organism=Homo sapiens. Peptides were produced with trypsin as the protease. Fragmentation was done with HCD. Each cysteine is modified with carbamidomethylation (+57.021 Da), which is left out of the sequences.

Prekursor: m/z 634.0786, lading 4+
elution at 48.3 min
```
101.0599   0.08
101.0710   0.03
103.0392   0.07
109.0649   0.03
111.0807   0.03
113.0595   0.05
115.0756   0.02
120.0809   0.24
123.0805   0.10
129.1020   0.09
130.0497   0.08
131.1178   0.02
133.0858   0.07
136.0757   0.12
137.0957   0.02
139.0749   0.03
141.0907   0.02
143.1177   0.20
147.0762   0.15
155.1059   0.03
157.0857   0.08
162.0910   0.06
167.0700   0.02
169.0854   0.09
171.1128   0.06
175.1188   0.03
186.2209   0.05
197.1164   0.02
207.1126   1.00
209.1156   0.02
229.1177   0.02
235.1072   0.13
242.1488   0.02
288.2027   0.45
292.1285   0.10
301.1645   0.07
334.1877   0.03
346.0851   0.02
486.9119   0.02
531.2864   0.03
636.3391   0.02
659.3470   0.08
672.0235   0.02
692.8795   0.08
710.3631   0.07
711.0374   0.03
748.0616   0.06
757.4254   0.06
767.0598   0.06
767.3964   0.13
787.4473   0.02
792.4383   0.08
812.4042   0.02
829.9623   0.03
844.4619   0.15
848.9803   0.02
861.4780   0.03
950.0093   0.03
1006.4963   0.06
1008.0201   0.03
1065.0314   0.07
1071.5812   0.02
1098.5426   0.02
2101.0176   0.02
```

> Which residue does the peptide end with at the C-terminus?
R (arginine).

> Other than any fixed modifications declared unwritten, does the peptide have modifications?
No, nothing to report.

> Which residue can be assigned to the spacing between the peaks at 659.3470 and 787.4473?
Observed 128.1003, residue mass 128.0950, matched to lysine (K).

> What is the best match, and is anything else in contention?
SFGLDDDSLAKLAEQVGKQAGDLR, probability 99%

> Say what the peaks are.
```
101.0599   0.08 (unknown)
101.0710   0.03 (Q immonium)
103.0392   0.07 (unknown)
109.0649   0.03 (unknown)
111.0807   0.03 (unknown)
113.0595   0.05 (unknown)
115.0756   0.02 (unknown)
120.0809   0.24 (F immonium)
123.0805   0.10 (unknown)
129.1020   0.09 (unknown)
130.0497   0.08 (unknown)
131.1178   0.02 (unknown)
133.0858   0.07 (unknown)
136.0757   0.12 (unknown)
137.0957   0.02 (unknown)
139.0749   0.03 (unknown)
141.0907   0.02 (unknown)
143.1177   0.20 (internal-GL-CO)
147.0762   0.15 (unknown)
155.1059   0.03 (unknown)
157.0857   0.08 (unknown)
162.0910   0.06 (unknown)
167.0700   0.02 (unknown)
169.0854   0.09 (unknown)
171.1128   0.06 (internal-GL)
175.1188   0.03 (y1)
186.2209   0.05 (unknown)
197.1164   0.02 (unknown)
207.1126   1.00 (a2)
209.1156   0.02 (unknown)
229.1177   0.02 (internal-LD)
235.1072   0.13 (b2)
242.1488   0.02 (unknown)
288.2027   0.45 (y2)
292.1285   0.10 (b3)
301.1645   0.07 (unknown)
334.1877   0.03 (unknown)
346.0851   0.02 (internal-DDD)
486.9119   0.02 (unknown)
531.2864   0.03 (y5)
636.3391   0.02 (y12(2+))
659.3470   0.08 (y6)
672.0235   0.02 (y19(3+))
692.8795   0.08 (y13(2+))
710.3631   0.07 (y20(3+))
711.0374   0.03 (unknown)
748.0616   0.06 (y21(3+))
757.4254   0.06 (unknown)
767.0598   0.06 (y22(3+))
767.3964   0.13 (y22(3+) M+1)
787.4473   0.02 (y7)
792.4383   0.08 (y15(2+))
812.4042   0.02 (unknown)
829.9623   0.03 (unknown)
844.4619   0.15 (y8)
848.9803   0.02 (y16(2+))
861.4780   0.03 (unknown)
950.0093   0.03 (y18(2+))
1006.4963   0.06 (unknown)
1008.0201   0.03 (unknown)
1065.0314   0.07 (y20(2+))
1071.5812   0.02 (y10)
1098.5426   0.02 (unknown)
2101.0176   0.02 (unknown)
```